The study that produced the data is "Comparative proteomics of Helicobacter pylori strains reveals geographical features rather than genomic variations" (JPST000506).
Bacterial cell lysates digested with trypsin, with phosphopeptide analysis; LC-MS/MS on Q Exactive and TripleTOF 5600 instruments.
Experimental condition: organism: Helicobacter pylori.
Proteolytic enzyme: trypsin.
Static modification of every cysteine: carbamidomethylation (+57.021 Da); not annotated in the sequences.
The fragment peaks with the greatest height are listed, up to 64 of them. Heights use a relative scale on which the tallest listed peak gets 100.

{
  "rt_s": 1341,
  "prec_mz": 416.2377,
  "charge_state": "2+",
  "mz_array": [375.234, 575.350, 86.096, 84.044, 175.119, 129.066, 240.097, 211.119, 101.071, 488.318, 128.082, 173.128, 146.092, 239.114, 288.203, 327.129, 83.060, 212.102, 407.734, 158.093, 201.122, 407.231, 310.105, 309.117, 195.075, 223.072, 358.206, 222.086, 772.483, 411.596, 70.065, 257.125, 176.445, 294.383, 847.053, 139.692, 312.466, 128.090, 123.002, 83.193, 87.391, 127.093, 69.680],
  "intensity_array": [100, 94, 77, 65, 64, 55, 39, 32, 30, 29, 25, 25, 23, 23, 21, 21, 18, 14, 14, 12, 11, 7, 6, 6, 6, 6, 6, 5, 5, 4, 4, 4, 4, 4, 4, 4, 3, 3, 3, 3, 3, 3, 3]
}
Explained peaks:
175.119,y(1) +R
288.203,y(2) +I
375.234,y(3) +S
488.318,y(4) +L
575.350,y(5) +S
257.125,b(2) +QQ
158.093,y(1)-NH3
358.206,y(3)-NH3
239.114,b(2)-H2O
240.097,b(2)-NH3
327.129,b(3)-NH3
101.071,a(1)
407.231,parent-H2O²⁺
173.128,internal SL-CO
201.122,internal SL
84.044,imm Q-NH3
86.096,imm L/I
Top hit: QQSLSIR
Confidence: 99%
Chemical formula: C34H62N12O12 | Theoretical neutral mass: 830.4610 Da | Precursor error: -0.2 ppm | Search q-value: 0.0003 | Observed mass: 830.461 Da | Order taken from the database: none